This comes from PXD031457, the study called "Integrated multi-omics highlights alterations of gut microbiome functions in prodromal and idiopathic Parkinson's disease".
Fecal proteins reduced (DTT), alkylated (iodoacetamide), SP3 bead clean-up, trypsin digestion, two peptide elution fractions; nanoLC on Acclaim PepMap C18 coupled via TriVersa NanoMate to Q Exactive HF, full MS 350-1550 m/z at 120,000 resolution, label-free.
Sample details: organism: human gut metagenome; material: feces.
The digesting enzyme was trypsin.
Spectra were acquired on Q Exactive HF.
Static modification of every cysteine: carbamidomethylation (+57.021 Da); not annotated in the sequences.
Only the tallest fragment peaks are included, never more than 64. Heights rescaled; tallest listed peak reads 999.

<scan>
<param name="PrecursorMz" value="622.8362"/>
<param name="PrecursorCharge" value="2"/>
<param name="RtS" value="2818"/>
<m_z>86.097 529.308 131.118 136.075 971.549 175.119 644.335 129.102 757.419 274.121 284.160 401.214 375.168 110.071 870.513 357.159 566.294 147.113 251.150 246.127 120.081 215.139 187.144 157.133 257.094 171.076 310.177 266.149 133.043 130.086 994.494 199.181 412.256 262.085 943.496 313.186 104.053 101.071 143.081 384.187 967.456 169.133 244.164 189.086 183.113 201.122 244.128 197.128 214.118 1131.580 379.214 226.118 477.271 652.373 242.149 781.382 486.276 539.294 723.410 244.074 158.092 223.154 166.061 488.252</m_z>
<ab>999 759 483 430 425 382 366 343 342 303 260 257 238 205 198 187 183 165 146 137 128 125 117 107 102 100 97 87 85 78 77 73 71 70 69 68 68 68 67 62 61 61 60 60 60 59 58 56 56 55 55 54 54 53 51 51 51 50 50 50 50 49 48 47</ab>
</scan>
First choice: LCTLLDKPER (75%) or ICTLLDKPER (25%)
The sequence fits with Ile and with Leu.
Observed mass: 1243.658 Da
Matched peaks, taking the likeliest candidate: 175.12 [y1], 401.21 [y3], 529.31 [y4], 644.34 [y5], 757.42 [y6], 379.21 [y6^2], 971.55 [y8], 486.28 [y8^2], 1131.58 [y9], 566.29 [y9^2], 274.12 [b2], 375.17 [b3], 488.25 [b4], 158.09 [y1-17], 384.19 [y3-17], 477.27 [y8-18^2], 357.16 [b3-18], 246.13 [a2], 187.14 [int. TL-28], 197.13 [int. TL-18], 215.14 [int. TL], 244.07 [int. CT-18], 244.13 [int. DK], 262.09 [int. CT], 86.10 [L/I immonium], 133.04 [C(cam) immonium]